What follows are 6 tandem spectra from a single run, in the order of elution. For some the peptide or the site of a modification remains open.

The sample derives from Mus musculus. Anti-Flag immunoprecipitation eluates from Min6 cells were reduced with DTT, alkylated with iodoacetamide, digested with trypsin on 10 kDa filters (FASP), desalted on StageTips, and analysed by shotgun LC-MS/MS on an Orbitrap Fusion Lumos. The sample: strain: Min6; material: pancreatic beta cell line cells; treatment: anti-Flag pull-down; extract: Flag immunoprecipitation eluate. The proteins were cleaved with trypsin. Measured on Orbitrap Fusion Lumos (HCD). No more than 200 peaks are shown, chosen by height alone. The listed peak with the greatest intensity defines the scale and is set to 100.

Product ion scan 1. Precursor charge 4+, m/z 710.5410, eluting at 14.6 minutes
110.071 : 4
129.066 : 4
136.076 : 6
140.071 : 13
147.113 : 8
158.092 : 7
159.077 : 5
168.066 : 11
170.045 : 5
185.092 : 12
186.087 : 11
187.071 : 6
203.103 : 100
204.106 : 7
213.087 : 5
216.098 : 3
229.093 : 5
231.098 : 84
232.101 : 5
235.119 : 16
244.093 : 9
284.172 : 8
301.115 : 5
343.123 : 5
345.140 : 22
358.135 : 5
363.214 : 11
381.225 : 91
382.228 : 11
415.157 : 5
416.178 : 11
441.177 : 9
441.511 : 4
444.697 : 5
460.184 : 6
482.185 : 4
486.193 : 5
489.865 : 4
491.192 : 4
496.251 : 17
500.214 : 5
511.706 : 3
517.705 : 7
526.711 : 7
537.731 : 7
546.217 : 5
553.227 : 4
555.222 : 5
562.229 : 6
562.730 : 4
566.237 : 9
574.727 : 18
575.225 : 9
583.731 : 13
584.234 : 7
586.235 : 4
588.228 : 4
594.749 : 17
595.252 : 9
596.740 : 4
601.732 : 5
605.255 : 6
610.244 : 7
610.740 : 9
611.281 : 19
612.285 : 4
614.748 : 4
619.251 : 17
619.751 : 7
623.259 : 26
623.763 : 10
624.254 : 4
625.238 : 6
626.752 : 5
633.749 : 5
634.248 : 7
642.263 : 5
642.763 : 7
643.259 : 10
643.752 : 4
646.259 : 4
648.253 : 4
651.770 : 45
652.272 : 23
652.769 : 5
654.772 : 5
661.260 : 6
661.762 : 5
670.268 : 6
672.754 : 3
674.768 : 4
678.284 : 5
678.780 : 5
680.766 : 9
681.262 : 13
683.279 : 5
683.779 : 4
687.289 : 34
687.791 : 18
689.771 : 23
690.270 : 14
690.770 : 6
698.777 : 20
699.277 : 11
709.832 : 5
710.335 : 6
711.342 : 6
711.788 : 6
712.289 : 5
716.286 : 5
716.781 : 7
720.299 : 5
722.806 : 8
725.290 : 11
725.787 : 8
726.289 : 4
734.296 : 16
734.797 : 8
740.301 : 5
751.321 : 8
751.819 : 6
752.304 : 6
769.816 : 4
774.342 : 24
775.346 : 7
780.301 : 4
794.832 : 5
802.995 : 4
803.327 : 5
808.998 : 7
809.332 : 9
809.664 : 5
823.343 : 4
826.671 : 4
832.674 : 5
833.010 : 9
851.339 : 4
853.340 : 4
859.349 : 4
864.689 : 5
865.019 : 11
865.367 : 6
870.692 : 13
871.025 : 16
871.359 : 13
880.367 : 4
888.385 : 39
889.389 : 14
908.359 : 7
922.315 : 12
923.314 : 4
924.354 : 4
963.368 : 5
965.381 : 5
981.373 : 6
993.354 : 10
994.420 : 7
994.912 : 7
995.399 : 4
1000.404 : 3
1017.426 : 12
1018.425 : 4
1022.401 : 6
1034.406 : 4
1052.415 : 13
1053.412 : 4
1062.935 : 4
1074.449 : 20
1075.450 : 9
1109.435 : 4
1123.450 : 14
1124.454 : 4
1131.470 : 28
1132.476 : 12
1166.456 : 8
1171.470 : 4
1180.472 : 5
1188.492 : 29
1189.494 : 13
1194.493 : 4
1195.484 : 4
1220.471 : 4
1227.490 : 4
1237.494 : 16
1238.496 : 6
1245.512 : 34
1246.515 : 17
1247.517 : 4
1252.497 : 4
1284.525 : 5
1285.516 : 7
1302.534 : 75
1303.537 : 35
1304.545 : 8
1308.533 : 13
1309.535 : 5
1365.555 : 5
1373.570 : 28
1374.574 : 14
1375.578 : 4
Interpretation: no peptide assigned
Precursor neutral mass: 2838.135 Da

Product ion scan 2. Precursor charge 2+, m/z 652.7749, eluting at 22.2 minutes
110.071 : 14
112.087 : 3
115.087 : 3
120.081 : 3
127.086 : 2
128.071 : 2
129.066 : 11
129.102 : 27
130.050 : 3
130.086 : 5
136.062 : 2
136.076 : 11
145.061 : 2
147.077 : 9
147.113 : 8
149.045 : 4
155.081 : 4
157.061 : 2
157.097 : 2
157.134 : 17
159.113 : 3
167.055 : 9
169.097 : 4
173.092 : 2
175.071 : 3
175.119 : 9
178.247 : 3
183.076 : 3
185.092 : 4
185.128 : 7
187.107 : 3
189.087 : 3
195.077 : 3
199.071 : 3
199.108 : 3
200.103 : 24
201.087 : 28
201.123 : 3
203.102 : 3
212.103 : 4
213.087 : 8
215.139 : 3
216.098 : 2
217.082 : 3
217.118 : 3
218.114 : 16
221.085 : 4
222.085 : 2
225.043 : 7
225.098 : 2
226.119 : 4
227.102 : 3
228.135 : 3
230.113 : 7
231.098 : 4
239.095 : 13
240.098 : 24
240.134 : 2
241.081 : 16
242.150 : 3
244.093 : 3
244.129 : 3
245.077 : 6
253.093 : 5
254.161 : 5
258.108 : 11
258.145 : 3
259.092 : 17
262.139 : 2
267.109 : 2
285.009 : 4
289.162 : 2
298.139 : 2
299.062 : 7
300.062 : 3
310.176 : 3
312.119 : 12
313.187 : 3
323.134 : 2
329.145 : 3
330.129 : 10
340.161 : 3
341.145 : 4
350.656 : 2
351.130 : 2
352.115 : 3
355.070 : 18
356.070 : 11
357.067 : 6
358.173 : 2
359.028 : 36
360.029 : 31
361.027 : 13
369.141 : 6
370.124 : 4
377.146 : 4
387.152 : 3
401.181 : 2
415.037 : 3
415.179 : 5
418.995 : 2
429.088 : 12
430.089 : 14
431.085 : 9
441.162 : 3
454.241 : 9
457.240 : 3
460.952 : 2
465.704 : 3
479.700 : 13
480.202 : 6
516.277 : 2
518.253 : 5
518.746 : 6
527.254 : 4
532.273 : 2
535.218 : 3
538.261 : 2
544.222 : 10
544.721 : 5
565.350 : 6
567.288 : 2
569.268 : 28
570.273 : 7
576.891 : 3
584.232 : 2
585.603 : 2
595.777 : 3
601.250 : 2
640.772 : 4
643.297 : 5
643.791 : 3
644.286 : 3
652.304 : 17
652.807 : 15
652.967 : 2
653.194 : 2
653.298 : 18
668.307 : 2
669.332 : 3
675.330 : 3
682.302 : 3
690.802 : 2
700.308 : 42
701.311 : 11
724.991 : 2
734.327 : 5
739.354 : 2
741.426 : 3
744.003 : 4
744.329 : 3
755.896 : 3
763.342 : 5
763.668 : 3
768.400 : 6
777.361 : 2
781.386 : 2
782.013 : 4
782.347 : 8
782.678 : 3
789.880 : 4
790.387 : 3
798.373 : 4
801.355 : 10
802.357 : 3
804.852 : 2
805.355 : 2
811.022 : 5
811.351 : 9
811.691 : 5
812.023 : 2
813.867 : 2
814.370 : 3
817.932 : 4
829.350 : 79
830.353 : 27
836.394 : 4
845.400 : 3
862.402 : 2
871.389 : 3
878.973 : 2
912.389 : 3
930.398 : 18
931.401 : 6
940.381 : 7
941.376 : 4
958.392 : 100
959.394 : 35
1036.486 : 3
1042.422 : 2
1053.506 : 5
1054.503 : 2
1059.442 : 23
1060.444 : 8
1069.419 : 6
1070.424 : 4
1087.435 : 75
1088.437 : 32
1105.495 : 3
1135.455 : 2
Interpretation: RPAEDMEEEQA, probability 99%
Precursor neutral mass: 1303.535 Da | Cleavage: one end was not made by the enzyme
Matched peaks:
112.087	immonium R-NH3
169.097	int PA
200.103	y2-H2O+
201.087	y2-NH3+
217.082	int ED-CO
218.114	y2+
230.113	int EQ-CO
231.098	int EE-CO
240.098	int EQ-H2O
241.081	int EE-H2O
245.077	int ED
254.161	b2+
258.108	int EQ
259.092	int EE
298.139	int PAE
329.145	y3-H2O+
330.129	y3-NH3+
350.656	b6++
369.141	int EEQ-H2O
387.152	int EEQ
415.179	b7++
454.241	b4+
479.700	b8++
480.202	b8++ iso1
535.218	b9-H2O++
544.222	b9++
544.721	b9++ iso1
569.268	b5+
570.273	b5+ iso1
682.302	b6-H2O+
700.308	b6+
701.311	b6+ iso1
801.355	a7+
802.357	a7+ iso1
829.350	b7+
830.353	b7+ iso1
930.398	a8+
931.401	a8+ iso1
940.381	b8-H2O+
941.376	b8-H2O+ iso1
958.392	b8+
959.394	b8+ iso1
1059.442	a9+
1060.444	a9+ iso1
1069.419	b9-H2O+
1070.424	b9-H2O+ iso1
1087.435	b9+
1088.437	b9+ iso1

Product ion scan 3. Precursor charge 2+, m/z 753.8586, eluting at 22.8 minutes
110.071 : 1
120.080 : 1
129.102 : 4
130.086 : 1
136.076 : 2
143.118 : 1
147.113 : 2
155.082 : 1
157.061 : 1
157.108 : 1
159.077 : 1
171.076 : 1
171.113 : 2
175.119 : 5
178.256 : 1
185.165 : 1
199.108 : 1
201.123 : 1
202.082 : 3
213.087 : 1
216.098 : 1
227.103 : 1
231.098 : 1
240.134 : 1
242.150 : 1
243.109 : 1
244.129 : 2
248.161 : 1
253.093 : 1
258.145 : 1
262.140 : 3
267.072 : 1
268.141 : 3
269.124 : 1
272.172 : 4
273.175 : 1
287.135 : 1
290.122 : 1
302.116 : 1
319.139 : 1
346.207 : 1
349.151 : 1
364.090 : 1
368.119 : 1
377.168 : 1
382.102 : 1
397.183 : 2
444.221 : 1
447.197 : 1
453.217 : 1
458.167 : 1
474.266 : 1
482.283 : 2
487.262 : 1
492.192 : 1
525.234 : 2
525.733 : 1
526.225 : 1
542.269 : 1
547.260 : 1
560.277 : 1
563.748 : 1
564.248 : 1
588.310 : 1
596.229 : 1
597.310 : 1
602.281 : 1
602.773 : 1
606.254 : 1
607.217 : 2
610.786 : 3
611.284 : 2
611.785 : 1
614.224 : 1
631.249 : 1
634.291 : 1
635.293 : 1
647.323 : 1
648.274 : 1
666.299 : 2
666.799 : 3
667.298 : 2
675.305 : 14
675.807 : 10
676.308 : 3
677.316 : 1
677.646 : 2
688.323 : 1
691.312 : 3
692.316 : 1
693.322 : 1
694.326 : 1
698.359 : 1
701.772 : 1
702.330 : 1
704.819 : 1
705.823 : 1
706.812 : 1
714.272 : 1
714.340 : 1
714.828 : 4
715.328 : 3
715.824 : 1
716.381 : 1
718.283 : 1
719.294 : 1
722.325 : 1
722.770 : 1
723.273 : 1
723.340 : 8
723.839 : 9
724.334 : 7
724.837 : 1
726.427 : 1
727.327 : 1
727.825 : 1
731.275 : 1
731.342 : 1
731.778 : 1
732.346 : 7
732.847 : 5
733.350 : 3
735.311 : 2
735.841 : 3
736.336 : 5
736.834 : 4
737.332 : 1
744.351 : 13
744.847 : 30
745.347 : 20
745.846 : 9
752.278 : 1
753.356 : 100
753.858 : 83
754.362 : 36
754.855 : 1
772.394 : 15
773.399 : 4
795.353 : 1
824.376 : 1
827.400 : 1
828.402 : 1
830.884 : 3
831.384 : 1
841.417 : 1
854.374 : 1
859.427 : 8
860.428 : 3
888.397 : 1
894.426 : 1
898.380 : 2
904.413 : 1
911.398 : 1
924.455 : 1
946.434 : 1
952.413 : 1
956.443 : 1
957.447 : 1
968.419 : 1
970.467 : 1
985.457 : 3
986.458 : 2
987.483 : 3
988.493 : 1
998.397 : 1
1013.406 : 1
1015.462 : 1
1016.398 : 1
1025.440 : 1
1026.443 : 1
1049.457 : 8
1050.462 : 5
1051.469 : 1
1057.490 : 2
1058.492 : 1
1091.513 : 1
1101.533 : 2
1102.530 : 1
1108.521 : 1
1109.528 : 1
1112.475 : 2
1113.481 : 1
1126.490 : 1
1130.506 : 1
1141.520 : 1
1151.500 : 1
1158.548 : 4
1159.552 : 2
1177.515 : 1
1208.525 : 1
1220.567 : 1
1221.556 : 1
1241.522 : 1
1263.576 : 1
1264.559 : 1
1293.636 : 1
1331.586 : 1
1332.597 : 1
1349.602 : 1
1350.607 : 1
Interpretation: SNFGNQSPSTSRPQ, probability 90%
Precursor neutral mass: 1505.703 Da | Cleavage: one end was not made by the enzyme
Matched peaks:
120.080	immonium F
202.082	b2+
227.103	y2-NH3+
244.129	y2+
319.139	int NFG
349.151	b3+
447.197	int FGNQ
487.262	y4+
588.310	y5+
631.249	b6-NH3+
648.274	b6+
718.283	b7-NH3+
735.311	b7+
744.847	precursor-H2O++
745.347	precursor-H2O++ iso1
745.846	precursor-H2O++ iso2
772.394	y7+
773.399	y7+ iso1
841.417	y8-H2O+
859.427	y8+
860.428	y8+ iso1
970.467	y9-NH3+
987.483	y9+
988.493	y9+ iso1
1101.533	y10+
1102.530	y10+ iso1
1141.520	y11-NH3+
1158.548	y11+
1159.552	y11+ iso1
1263.576	b12+

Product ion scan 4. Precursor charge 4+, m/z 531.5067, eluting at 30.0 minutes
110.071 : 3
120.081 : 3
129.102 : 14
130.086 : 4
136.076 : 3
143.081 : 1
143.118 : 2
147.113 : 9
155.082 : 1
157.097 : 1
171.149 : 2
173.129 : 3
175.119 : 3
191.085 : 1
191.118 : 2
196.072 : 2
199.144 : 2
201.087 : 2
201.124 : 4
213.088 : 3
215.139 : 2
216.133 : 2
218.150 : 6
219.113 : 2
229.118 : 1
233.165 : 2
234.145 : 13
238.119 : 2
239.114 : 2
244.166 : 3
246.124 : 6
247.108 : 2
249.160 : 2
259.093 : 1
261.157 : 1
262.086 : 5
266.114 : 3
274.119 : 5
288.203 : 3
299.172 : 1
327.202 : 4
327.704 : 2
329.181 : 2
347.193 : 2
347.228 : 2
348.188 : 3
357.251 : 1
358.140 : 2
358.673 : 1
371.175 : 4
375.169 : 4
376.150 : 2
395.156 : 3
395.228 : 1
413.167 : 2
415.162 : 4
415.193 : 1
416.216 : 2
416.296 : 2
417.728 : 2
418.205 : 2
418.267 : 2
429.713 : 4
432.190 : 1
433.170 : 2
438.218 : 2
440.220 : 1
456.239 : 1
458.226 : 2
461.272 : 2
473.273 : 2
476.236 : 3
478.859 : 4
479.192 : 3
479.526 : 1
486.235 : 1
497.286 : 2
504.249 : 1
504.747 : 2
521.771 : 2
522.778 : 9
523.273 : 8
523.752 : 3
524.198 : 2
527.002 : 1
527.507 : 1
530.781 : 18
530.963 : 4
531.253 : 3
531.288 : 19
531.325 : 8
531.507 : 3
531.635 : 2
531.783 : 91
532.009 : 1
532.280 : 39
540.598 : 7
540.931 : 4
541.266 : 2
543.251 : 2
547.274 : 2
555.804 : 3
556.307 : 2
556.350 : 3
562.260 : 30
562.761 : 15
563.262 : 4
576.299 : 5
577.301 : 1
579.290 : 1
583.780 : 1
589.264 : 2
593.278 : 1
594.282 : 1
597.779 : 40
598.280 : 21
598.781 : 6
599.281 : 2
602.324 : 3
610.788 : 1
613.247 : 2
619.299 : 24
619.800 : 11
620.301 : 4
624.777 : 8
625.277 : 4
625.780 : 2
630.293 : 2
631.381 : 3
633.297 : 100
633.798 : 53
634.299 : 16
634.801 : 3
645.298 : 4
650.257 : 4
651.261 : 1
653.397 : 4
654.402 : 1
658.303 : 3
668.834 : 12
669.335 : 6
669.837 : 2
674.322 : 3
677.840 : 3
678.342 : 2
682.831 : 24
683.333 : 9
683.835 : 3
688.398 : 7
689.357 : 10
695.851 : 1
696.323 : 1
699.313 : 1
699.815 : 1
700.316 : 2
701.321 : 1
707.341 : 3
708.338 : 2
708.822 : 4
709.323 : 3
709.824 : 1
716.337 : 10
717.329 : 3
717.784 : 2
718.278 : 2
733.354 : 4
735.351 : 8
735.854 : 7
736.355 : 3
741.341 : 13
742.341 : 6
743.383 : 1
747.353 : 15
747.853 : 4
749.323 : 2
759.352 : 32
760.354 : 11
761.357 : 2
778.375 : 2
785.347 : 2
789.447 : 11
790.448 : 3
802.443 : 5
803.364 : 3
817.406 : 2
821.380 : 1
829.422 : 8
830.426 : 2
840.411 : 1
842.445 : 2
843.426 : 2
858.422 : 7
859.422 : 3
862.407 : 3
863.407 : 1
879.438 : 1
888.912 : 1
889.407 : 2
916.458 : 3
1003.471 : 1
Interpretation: REEQPPRDDAAVET[-18.0106]AEEAK, probability 75%; REEQPPRDDAAVETAE[-18.0106]EAK, probability 5%; something unlisted, probability 20%
The peaks do not settle the modification site.
Precursor neutral mass: 2121.998 Da
Matched peaks, assuming the first:
129.102	y1-H2O+
130.086	y1-NH3+
143.081	int AA
147.113	y1+
155.082	int T[-18.0106]A
201.087	int AE
201.124	y2-NH3+
213.088	int ET[-18.0106]
218.150	y2+
229.118	int VE
259.093	int EE
329.181	y3-H2O+
347.193	y3+
371.175	y7-H2O++
413.167	int ET[-18.0106]AE
415.193	b3+
429.713	y8++
458.226	y4-H2O+
476.236	y4+
504.747	b8++
527.002	precursor-H2O++++
531.507	precursor++++
543.251	b4+
547.274	y5+
562.260	b9++
562.761	b9++ iso1
563.262	b9++ iso2
589.264	b10-NH3++
597.779	b10++
598.280	b10++ iso1
598.781	b10++ iso2
599.281	b10++ iso3
633.297	b11++
633.798	b11++ iso1
634.299	b11++ iso2
634.801	b11++ iso3
674.322	b12-NH3++
682.831	b12++
683.333	b12++ iso1
683.835	b12++ iso2
708.338	precursor+++
733.354	y14-H2O++
741.341	y7-H2O+
742.341	y7-H2O+ iso1
747.353	b13++
747.853	b13++ iso1
759.352	y7+
760.354	y7+ iso1
761.357	y7+ iso2
840.411	y8-H2O+
858.422	y8+
859.422	y8+ iso1
888.912	b16++
889.407	b16++ iso1

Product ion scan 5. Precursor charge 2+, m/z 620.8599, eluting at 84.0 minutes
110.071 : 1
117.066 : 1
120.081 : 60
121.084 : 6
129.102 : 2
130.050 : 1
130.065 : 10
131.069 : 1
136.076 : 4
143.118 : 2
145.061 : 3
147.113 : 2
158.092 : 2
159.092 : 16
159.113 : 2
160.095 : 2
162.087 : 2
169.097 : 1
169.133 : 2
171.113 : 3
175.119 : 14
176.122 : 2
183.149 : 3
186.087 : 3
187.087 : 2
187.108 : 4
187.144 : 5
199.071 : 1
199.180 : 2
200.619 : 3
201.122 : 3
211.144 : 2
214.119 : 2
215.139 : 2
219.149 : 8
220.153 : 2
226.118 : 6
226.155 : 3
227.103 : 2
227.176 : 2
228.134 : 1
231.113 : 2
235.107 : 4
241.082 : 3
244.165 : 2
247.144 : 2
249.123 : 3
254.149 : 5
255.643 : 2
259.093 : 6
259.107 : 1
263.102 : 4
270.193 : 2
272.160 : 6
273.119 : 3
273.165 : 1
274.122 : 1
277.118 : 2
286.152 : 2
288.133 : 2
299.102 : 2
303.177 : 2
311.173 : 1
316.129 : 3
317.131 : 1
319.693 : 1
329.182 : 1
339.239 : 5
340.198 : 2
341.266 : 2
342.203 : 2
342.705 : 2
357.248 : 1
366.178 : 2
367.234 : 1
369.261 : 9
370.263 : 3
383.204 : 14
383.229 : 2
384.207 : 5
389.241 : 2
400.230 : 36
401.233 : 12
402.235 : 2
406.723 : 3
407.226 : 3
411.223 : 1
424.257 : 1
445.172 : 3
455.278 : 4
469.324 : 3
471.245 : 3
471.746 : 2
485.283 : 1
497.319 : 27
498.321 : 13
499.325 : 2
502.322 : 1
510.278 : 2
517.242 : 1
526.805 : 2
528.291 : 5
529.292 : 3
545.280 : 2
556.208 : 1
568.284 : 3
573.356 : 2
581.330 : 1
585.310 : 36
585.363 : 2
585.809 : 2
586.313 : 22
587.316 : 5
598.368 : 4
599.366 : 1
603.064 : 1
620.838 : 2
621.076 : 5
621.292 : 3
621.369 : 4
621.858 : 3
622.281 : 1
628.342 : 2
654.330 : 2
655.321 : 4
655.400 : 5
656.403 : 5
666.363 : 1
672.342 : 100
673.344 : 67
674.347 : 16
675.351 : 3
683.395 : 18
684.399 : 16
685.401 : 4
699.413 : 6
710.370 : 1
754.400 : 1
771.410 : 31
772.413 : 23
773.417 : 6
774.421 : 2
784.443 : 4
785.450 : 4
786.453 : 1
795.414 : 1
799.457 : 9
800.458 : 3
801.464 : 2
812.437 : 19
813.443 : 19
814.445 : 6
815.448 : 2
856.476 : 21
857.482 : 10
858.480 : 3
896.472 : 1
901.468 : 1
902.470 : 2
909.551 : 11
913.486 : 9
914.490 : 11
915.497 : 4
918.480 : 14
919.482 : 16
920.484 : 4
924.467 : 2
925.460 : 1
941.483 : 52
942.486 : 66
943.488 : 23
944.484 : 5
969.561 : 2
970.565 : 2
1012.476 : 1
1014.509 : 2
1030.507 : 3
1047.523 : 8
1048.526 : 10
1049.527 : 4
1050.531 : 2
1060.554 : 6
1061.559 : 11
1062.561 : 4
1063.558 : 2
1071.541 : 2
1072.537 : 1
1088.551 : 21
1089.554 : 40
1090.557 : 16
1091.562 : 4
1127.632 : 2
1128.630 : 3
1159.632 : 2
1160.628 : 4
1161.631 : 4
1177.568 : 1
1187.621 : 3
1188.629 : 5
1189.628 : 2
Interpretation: LGTIGPEALLEK, probability 80%; something unlisted, probability 20%
Precursor neutral mass: 1239.705 Da
Matched peaks:
129.102	y1-H2O+
143.118	a2+
147.113	y1+
171.113	b2+
244.165	a3+
254.149	b3-H2O+
272.160	b3+
273.165	b3+ iso1
367.234	b4-H2O+
389.241	y3+
400.230	y7++
424.257	b5-H2O+
485.283	y9++
502.322	y4+
526.805	y10-H2O++
573.356	y5+
799.457	y7+
800.458	y7+ iso1
801.464	y7+ iso2
856.476	y8+
857.482	y8+ iso1
858.480	y8+ iso2
969.561	y9+
970.565	y9+ iso1
1127.632	y11+

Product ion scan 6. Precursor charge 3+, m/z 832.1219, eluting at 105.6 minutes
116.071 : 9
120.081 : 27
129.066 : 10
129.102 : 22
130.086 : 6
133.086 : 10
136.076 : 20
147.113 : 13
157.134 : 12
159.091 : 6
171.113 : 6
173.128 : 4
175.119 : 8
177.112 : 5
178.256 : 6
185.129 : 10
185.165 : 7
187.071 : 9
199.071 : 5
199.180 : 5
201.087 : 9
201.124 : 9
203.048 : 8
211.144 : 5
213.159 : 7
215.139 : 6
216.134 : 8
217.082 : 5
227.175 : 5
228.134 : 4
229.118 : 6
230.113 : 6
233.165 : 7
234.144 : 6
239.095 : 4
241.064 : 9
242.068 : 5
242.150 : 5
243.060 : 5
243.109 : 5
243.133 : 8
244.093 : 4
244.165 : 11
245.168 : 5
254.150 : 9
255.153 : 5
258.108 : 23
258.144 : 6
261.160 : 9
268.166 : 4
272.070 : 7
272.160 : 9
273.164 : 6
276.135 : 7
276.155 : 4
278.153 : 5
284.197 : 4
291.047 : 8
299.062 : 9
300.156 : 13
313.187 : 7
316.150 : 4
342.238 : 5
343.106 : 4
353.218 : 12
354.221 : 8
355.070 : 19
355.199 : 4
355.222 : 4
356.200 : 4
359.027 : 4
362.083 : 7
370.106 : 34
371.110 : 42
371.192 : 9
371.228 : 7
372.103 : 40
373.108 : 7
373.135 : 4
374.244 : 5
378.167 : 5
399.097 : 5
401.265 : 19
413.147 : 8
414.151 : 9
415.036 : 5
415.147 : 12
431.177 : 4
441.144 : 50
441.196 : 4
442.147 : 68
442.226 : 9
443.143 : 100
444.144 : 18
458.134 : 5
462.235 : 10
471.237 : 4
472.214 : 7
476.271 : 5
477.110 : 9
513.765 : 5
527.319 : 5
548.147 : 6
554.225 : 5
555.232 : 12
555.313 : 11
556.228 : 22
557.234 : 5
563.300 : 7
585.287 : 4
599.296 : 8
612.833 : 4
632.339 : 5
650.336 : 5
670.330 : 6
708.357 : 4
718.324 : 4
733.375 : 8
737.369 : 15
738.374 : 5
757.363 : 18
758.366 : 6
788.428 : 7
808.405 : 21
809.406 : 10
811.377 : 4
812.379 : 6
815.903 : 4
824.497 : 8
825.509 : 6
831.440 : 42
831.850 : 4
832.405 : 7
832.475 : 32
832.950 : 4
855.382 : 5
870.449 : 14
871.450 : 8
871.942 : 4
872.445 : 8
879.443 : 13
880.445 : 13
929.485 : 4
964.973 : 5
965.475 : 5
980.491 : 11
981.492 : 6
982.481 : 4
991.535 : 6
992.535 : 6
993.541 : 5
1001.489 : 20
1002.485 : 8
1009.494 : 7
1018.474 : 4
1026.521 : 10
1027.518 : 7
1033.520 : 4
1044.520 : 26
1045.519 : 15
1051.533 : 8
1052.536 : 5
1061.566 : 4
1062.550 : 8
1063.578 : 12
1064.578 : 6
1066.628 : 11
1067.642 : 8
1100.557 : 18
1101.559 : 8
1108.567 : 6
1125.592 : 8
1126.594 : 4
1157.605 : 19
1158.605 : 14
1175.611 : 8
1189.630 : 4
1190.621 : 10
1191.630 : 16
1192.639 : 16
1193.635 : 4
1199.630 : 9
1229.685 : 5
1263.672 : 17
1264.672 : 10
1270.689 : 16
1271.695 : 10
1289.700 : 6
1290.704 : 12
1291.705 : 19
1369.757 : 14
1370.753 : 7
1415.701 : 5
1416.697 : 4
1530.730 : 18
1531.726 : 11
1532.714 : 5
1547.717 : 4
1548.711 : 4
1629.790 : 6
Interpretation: no confident match
Precursor neutral mass: 2493.344 Da